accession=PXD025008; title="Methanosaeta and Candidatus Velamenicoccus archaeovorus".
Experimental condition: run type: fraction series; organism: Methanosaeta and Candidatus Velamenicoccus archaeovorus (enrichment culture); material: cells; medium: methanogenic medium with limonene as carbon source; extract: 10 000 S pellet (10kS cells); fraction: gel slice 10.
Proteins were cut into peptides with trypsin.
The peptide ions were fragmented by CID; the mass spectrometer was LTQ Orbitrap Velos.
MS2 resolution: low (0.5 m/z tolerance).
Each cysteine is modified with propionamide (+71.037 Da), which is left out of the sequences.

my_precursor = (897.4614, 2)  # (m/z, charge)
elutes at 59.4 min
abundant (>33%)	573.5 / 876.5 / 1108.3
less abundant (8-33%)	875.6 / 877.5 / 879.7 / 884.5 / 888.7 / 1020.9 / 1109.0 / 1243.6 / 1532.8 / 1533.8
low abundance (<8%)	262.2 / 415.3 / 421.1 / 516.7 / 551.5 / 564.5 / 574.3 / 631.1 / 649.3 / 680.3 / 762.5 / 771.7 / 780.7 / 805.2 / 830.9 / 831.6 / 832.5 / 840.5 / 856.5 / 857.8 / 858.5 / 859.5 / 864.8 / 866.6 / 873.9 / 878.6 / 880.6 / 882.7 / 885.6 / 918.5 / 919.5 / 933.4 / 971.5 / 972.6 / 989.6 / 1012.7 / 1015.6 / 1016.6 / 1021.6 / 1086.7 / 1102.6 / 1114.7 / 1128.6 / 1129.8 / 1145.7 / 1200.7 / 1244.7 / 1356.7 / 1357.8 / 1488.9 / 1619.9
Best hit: SFWIDIRPVSTTESR (0.99)
PTMs: none | Monoisotopic mass: 1792.9108 Da | Precursor error: -1.4 ppm | Intensity explained: 59%
Assignments:
ion	m/z
y10^2	573.5
y8	876.5
b13	1532.8
b13 iso1	1533.8
prec-H2O^2	888.7
y8 iso1	877.5
y11-NH3	1243.6
b7	918.5
y10-H2O^2	564.5
y2	262.2
y6	680.3
y11-NH3 iso1	1244.7
y12-NH3	1356.7
y10-NH3	1128.6
y11^2	631.1
b3	421.1
b7 iso1	919.5
b9	1114.7
y13^2	780.7
y8-NH3	859.5
b14	1619.9
y10-NH3 iso1	1129.8
y8-H2O	858.5
y12-NH3 iso1	1357.8
b5	649.3